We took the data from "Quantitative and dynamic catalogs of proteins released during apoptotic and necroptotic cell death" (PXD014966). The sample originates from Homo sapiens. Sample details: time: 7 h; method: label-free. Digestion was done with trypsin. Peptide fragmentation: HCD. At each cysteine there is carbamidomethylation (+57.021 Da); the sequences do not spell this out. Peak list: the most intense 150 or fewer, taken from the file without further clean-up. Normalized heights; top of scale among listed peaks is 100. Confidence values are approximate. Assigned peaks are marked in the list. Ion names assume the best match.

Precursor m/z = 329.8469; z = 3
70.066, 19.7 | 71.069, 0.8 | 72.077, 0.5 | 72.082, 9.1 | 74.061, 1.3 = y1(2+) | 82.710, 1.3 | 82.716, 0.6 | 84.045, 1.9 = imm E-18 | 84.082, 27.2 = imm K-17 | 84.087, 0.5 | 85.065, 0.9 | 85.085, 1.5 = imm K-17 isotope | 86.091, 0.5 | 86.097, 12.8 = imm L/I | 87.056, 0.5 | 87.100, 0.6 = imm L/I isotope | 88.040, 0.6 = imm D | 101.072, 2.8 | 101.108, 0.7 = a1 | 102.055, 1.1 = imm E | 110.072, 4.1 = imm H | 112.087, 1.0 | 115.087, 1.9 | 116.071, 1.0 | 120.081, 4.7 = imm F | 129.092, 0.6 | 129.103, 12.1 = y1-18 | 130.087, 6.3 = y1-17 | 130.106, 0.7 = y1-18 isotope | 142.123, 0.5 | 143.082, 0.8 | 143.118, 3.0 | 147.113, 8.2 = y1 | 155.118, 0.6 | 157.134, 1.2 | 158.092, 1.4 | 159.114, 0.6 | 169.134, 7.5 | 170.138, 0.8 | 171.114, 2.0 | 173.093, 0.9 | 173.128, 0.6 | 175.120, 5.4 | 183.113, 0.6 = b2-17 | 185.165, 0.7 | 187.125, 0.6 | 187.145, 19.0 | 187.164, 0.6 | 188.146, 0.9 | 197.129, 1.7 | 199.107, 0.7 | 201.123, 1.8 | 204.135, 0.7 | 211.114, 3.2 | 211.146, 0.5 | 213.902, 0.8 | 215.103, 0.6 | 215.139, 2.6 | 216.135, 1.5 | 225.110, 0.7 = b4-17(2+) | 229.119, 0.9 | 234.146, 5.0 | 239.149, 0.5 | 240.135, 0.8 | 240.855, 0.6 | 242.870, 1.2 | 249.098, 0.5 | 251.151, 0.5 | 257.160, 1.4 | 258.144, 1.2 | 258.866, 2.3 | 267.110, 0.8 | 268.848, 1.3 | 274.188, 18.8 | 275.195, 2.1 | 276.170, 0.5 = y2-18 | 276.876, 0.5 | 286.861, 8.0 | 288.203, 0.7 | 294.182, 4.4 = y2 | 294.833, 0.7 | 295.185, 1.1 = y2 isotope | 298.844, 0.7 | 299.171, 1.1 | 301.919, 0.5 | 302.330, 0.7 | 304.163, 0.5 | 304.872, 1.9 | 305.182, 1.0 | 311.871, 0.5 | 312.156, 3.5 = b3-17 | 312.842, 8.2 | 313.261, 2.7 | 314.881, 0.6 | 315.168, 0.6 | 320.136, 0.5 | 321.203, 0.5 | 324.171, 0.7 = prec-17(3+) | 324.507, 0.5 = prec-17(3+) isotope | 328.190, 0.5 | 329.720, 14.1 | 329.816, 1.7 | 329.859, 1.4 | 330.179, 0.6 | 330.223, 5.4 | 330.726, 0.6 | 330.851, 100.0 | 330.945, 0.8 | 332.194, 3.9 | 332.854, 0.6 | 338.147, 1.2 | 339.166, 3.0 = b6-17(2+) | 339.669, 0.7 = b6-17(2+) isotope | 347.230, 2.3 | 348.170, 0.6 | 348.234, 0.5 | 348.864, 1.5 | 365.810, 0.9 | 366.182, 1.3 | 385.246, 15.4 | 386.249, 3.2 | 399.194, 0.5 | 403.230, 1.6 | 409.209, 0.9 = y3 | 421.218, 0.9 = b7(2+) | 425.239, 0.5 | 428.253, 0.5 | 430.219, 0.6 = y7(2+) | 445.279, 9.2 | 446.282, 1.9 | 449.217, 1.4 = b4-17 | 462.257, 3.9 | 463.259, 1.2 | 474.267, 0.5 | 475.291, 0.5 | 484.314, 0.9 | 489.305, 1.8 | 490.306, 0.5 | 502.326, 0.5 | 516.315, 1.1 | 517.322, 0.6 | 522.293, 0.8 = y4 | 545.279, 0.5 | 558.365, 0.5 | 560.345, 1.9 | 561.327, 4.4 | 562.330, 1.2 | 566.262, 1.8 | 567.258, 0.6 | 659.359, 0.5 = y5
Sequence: KAEHLDFK 98%
PTMs: none | Elemental formula: C45H70N12O13 | Bonds covered: 6 of 7 | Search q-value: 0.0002 | Protein match: E3 SUMO-protein ligase RanBP2 (RANBP2, P49792) | Neutral mass: 986.519 Da | Order not fixed by the main ion series: A2-E3